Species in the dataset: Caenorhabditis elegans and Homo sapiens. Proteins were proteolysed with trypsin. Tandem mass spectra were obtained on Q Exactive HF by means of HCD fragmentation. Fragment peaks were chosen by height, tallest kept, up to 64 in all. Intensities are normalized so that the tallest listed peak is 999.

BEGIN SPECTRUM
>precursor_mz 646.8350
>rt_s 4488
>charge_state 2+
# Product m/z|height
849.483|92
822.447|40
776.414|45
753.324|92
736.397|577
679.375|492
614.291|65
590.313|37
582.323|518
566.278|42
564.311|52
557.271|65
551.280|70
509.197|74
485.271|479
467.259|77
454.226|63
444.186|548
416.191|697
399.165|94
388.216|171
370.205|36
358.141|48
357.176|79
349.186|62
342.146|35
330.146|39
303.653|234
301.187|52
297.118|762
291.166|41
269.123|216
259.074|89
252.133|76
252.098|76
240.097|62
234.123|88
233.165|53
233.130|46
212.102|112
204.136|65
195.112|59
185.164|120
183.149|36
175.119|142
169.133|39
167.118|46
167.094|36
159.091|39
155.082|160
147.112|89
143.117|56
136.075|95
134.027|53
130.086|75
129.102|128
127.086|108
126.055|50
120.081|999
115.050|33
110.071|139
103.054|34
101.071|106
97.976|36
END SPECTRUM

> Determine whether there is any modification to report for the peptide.
Yes, as follows: cyclisation to pyroglutamate on the N-terminus.

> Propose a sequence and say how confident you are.
1) [Gln->pyro-Glu]-QAGGFLGPPPPSGK (prob. 99%)

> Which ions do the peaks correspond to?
[(101.071, "immonium Q"), (115.050, "internal GG"), (120.081, "immonium F"), (129.102, "y1-H2O"), (130.086, "y1-NH3"), (147.112, "y1"), (155.082, "a2"), (167.118, "internal PP-CO"), (195.112, "internal PP"), (204.136, "y2"), (212.102, "a3"), (240.097, "b3"), (252.133, "internal GPP"), (269.123, "a4"), (291.166, "y3"), (297.118, "b4"), (349.186, "internal GPPP"), (370.205, "y4-H2O"), (388.216, "y4"), (416.191, "a5"), (444.186, "b5"), (467.259, "y5-H2O"), (485.271, "y5"), (557.271, "b6"), (564.311, "y6-H2O"), (582.323, "y6"), (614.291, "b7"), (679.375, "y7"), (736.397, "y8"), (849.483, "y9")]

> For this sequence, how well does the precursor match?
The calculated m/z comes out at 646.8353, for an error of -0.5 ppm.

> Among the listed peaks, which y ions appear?
y1, y2, y3, y4, y5, y6, y7, y8 and y9.

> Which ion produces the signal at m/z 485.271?
m/z 485.271 is identified as y5, representing the last 5 residues (PPSGK), charge 1+.